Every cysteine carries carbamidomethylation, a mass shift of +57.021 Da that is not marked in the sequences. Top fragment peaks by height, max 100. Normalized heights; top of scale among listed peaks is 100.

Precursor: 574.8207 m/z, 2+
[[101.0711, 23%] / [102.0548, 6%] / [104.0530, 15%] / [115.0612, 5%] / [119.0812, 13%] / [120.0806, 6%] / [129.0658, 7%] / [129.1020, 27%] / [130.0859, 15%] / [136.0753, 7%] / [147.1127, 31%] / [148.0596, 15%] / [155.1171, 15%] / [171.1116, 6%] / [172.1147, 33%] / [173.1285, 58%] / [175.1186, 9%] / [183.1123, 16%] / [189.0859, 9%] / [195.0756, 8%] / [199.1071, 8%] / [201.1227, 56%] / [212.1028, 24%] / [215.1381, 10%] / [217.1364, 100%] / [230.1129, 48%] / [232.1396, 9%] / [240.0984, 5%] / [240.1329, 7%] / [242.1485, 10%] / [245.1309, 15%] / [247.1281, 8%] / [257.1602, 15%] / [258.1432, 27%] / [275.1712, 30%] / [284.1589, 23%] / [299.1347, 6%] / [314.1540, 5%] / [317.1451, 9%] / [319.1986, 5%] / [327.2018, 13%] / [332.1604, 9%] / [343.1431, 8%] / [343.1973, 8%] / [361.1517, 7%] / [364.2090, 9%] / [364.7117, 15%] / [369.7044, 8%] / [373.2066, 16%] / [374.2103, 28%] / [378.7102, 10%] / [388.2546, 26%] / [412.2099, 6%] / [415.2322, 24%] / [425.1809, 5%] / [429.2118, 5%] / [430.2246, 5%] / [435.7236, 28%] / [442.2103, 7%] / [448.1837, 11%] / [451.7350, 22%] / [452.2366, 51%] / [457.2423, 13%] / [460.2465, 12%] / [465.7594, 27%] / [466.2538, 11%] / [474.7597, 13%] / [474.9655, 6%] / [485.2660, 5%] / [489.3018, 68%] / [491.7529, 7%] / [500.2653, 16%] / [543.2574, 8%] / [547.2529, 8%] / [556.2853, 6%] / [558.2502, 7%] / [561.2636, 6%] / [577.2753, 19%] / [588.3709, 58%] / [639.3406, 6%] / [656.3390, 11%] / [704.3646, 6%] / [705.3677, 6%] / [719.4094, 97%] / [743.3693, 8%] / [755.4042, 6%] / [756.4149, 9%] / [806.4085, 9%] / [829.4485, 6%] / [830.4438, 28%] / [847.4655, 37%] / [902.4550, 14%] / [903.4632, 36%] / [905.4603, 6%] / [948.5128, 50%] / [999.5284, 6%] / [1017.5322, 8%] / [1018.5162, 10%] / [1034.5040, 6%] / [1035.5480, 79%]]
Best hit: ISTQMVTLQK
Posterior probability: 99%
Elemental formula: C49H89N13O16S
Matched intensity: 59%
Bonds covered: 9 of 9
Protein match: Dynamin-type G domain-containing protein (AXG93_2415s1630, A0A176VW38)
Organism: Marchantia polymorpha
Observed mass: 1147.627 Da
Fragment annotation:
Imm-Q: 101.0711
Imm-M: 104.0530
y1-H2O+: 129.1020
y1-NH3+: 130.0859
y1+: 147.1127
a2+: 173.1285
b2-H2O+: 183.1123
int ST: 189.0859
b2+: 201.1227
int TQ-H2O: 212.1028
int TL: 215.1381
int TQ: 230.1129
int LQ: 242.1485
y2-H2O+: 257.1602
y2-NH3+: 258.1432
y2+: 275.1712
b3-H2O+: 284.1589
int STQ-H2O: 299.1347
int MVT-H2O: 314.1540
int STQ: 317.1451
int MVT: 332.1604
int TQM-H2O: 343.1431
int TLQ: 343.1973
int TQM: 361.1517
y3+: 388.2546
y7-H2O++: 415.2322
b4+: 430.2246
int STQM: 448.1837
y8-H2O++: 465.7594
y8-NH3++: 466.2538
y8++: 474.7597
y4+: 489.3018
b5-H2O+: 543.2574
b5+: 561.2636
y5+: 588.3709
y6+: 719.4094
b7-H2O+: 743.3693
y7-H2O+: 829.4485
y7-NH3+: 830.4438
y7+: 847.4655
y8+: 948.5128
y9-H2O+: 1017.5322
y9-NH3+: 1018.5162
y9+: 1035.5480

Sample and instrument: The sample is from Marchantia polymorpha. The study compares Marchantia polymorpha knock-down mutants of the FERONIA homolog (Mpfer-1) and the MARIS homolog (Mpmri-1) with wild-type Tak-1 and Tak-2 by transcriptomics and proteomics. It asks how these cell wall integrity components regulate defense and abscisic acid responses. Experimental condition: run type: fraction series; material: thallus with rhizoids; pooled conditions: Tak-1, Tak-2, Mpfer-1, Mpmri-1; extract: strong cation exchange fractionation; fraction: SCX fraction 5. The proteins had been digested by trypsin. Acquisition: HCD on Q Exactive Plus.